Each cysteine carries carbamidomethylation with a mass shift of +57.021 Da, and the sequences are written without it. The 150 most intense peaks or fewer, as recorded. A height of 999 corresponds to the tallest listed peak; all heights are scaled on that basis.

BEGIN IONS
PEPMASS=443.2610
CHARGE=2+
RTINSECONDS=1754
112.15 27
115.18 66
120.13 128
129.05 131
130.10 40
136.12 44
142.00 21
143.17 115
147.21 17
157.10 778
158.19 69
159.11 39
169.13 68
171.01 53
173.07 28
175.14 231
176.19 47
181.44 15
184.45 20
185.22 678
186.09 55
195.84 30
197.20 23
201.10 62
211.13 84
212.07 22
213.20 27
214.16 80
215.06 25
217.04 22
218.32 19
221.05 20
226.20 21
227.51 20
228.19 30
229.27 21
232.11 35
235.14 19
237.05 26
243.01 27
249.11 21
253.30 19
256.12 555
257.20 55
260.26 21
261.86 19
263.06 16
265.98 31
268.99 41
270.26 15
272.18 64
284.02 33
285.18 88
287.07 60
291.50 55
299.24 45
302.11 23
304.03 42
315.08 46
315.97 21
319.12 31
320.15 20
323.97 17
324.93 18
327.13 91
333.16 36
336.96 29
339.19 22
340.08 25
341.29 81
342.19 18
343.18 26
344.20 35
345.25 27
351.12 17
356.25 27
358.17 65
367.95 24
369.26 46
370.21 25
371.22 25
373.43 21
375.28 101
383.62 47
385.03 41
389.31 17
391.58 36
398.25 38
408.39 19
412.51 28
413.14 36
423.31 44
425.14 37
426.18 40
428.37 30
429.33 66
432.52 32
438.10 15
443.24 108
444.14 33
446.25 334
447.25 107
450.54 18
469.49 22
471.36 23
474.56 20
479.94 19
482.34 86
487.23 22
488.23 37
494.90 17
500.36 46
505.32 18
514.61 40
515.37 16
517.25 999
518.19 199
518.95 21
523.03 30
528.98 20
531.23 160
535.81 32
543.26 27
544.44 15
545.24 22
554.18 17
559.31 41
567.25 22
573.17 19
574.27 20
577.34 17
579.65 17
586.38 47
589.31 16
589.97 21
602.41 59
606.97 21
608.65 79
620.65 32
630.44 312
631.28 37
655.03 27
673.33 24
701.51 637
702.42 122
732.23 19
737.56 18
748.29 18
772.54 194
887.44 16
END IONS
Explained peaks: 175.14 (y1) | 375.28 (y3) | 446.25 (y4) | 517.25 (y5) | 630.44 (y6) | 701.51 (y7) | 772.54 (y8) | 185.22 (b2) | 256.12 (b3) | 369.26 (b4) | 500.36 (y5-NH3) | 341.29 (a4) | 157.10 (a2 or y1-H2O) | 447.25 (y4 isotope) | 518.19 (y5 isotope) | 631.28 (y6 isotope) | 702.42 (y7 isotope)
Hits: {"LAAIAAAER": "99%"}
PTMs: none
Chemical formula: C38H68N12O12
Error: -0.6 ppm
Intensity explained: 53%
Bond coverage: 7 of 8
Organism: Methylorubrum extorquens
Measured neutral mass: 884.507 Da
Residues the ladder does not order: A7-E8

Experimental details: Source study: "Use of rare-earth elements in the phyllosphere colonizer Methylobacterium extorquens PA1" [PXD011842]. The origin of the sample is Methylorubrum extorquens PA1. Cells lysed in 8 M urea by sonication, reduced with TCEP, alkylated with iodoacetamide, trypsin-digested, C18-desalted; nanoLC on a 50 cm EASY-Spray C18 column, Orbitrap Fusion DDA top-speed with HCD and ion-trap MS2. Experimental condition: strain: PA1; material: bacterial cells. For digestion, trypsin was used. The fragmentation method was HCD, and the measurements were made on Orbitrap Fusion. Low-resolution MS/MS; allow 0.5 m/z on fragment masses.